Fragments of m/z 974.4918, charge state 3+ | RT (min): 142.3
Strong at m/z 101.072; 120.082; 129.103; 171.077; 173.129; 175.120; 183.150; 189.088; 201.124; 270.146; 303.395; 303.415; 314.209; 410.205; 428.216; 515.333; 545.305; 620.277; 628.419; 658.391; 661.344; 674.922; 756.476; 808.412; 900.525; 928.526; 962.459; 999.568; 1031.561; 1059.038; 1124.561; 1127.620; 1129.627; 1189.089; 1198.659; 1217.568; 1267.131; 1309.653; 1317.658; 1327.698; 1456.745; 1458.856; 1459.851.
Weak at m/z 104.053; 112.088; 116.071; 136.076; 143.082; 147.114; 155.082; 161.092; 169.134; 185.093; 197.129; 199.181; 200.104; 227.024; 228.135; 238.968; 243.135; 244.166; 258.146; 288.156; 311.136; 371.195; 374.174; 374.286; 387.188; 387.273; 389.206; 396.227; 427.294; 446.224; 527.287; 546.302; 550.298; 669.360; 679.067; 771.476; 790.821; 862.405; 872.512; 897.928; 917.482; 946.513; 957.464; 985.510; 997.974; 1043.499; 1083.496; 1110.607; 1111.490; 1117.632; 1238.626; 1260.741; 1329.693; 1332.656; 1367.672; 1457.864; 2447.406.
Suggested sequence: none found

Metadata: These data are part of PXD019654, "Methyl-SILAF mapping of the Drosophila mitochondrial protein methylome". Organism: Drosophila melanogaster. enzyme=trypsin. Fragmented by HCD.